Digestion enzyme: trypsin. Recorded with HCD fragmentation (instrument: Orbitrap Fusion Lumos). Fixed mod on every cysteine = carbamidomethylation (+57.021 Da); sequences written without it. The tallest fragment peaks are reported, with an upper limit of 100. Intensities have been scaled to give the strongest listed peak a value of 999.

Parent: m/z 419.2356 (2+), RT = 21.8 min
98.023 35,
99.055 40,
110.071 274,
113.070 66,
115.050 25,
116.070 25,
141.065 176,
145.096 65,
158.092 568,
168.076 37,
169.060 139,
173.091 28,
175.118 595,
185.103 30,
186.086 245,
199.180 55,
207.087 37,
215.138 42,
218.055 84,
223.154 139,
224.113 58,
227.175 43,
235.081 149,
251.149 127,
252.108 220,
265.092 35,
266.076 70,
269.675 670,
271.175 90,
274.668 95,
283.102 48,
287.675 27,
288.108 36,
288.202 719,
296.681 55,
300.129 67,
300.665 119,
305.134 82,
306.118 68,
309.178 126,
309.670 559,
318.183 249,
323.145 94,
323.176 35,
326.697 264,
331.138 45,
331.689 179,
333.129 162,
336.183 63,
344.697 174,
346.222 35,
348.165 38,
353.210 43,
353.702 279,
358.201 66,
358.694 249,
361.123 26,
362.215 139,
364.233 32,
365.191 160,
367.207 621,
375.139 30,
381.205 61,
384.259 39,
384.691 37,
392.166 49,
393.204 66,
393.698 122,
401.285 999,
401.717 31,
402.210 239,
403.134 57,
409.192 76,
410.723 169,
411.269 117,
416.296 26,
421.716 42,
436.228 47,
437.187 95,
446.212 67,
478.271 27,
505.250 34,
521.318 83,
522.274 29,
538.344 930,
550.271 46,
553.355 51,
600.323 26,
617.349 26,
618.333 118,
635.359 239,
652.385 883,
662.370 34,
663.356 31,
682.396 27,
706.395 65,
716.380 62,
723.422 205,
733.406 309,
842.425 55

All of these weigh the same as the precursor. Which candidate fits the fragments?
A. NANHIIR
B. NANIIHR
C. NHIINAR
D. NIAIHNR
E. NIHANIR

The answer is A.

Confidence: high, 99%
Assignments: immonium H = 110.071 | a2 = 158.092 | b2-H2O = 168.076 | b2-NH3 = 169.060 | y1 = 175.118 | b2 = 186.086 | int(II-CO) = 199.180 | int(HI-CO) = 223.154 | int(NH-CO) = 224.113 | int(II) = 227.175 | int(HI) = 251.149 | int(NH) = 252.108 | y4++ = 269.675 | y2-NH3 = 271.175 | b3-NH3 = 283.102 | y2 = 288.202 | b3 = 300.129 | y5-NH3++ = 318.183 | int(ANH) = 323.145 | b6-H2O++ = 323.176 | y5++ = 326.697 | y6-NH3++ = 353.702 | y6++ = 362.215 | int(HII) = 364.233 | int(NHI) = 365.191 | y3-NH3 = 384.259 | y3 = 401.285 | a4 = 409.192 | prec-NH3++ = 410.723 | int(ANHI) = 436.228 | b4 = 437.187 | int(NHII) = 478.271 | y4-NH3 = 521.318 | a5 = 522.274 | y4 = 538.344 | b5 = 550.271 | y5-NH3 = 635.359 | y5 = 652.385 | b6 = 663.356 | y6-NH3 = 706.395 | y6 = 723.422